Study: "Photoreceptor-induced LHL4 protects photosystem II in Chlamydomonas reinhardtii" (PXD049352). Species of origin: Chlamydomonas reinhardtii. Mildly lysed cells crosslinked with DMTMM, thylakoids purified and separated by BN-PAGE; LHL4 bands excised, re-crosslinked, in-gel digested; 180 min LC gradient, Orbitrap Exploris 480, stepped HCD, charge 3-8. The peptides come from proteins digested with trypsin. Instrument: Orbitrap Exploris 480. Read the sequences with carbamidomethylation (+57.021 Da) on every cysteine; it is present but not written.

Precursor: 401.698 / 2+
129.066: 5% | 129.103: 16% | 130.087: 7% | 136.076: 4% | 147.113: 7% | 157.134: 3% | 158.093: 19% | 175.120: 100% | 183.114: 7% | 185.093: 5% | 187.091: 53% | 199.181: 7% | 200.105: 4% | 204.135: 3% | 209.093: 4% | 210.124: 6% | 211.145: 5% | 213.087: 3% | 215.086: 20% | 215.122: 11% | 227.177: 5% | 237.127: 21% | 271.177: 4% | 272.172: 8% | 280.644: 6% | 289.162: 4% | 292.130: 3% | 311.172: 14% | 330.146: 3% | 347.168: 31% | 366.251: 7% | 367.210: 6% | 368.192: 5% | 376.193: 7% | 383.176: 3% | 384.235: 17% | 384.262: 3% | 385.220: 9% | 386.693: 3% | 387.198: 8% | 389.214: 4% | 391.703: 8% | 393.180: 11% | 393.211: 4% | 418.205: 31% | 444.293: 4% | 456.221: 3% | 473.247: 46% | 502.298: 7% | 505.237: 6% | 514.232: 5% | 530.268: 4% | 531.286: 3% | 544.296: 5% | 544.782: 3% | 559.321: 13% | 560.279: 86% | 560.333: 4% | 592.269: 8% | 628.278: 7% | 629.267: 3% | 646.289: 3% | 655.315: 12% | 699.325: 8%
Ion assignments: -
Rank 1: none found
Precursor neutral mass: 801.381 Da